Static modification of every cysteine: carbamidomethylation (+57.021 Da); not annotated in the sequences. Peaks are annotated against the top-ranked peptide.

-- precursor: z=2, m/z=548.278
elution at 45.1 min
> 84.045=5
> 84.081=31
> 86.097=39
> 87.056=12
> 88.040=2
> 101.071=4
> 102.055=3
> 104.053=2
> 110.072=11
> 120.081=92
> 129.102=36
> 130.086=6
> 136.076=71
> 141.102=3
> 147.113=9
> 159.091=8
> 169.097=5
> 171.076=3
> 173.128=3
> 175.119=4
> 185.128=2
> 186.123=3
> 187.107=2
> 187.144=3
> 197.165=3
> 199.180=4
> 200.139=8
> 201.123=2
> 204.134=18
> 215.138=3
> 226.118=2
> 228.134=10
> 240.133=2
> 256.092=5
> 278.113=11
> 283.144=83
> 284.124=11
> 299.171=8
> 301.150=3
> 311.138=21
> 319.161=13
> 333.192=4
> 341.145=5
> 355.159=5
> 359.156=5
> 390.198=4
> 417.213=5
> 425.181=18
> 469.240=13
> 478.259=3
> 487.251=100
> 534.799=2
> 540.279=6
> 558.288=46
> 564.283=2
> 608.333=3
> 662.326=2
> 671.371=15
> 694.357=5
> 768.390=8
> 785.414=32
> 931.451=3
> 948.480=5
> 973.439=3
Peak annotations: 147.113 is y1, 204.134 is y2, 319.161 is y3, 390.198 is y4, 487.251 is y5, 558.288 is y6, 671.371 is y7, 785.414 is y8, 948.480 is y9, 311.138 is b2, 425.181 is b3, 129.102 is y1-H2O, 130.086 is y1-NH3, 186.123 is y2-H2O, 187.107 is y2-NH3, 301.150 is y3-H2O, 469.240 is y5-H2O, 540.279 is y6-H2O, 768.390 is y8-NH3, 931.451 is y9-NH3, 283.144 is a2, 141.102 is internal-AP-CO, 169.097 is internal-AP, 185.128 is internal-LA, 200.139 is internal-NL-CO, 228.134 is internal-NL, 240.133 is internal-APA, 278.113 is internal-YN, 284.124 is internal-PAD, 299.171 is internal-NLA, 341.145 is internal-PADG, 355.159 is internal-APAD, 84.081 is Imm-K-NH3, 86.097 is Imm-L/I, 87.056 is Imm-N, 88.040 is Imm-D, 120.081 is Imm-F, 136.076 is Imm-Y
Candidate peptides:
1) FYNLAPADGK 0.99
Modifications: none | Monoisotopic mass: 1094.5397 Da | Matched intensity: 88% | Bond coverage: 9 of 9 | Species: Homo sapiens | Order not shown by the fragments: none

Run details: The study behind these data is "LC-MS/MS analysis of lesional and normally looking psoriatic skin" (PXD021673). Organism: Homo sapiens. The sample: material: healthy skin; clinical group: healthy volunteer. Peptides were produced with trypsin as the protease. Measured on Q Exactive (HCD).